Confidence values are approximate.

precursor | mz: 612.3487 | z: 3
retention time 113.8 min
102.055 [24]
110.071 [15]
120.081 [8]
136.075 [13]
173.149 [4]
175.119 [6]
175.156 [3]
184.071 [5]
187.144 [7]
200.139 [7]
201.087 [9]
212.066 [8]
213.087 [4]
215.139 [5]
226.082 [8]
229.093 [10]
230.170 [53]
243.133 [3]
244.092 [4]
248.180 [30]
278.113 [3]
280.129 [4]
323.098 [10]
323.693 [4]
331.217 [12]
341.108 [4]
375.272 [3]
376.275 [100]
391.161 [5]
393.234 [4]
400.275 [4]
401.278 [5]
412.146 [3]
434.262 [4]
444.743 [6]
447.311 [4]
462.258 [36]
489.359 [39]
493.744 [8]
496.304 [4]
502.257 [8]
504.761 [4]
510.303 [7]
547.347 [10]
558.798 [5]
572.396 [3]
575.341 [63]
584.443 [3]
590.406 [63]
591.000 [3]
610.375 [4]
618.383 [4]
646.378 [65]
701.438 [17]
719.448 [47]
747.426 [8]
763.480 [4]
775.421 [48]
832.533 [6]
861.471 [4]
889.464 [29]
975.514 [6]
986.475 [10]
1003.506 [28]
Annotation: 102.055 -> immonium E | 187.144 -> internal TL-CO | 201.087 -> internal AE | 215.139 -> internal TL | 226.082 -> internal EN-H2O | 229.093 -> internal NN | 230.170 -> cleaved tag | 243.133 -> internal LE | 244.092 -> internal EN | 331.217 -> b1 | 376.275 -> y1 | 434.262 -> a2 | 462.258 -> b2 | 489.359 -> y2 | 547.347 -> a3 | 572.396 -> y3-H2O | 575.341 -> b3 | 590.406 -> y3 | 618.383 -> a4 | 646.378 -> b4 | 701.438 -> y4-H2O | 719.448 -> y4 | 747.426 -> a5 | 775.421 -> b5 | 832.533 -> y5 | 861.471 -> a6 | 889.464 -> b6 | 975.514 -> a7 | 986.475 -> b7-NH3 | 1003.506 -> b7
Likeliest peptide: (+229.16)-TMLAENNLETLK(+229.16), probability 99%
Calculated monoisotopic mass: 1834.0276 Da
Bonds covered: 11 of 11

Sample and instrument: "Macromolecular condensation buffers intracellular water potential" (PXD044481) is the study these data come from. Organism of origin: Mus musculus. Recorded for this sample: material: primary lung fibroblasts; tmt channels: control, hypoosmotic, hyperosmotic, low temperature, high temperature (duplicates) mixed in one run. The digesting enzyme was trypsin. Instrument: Q Exactive; fragmentation: HCD.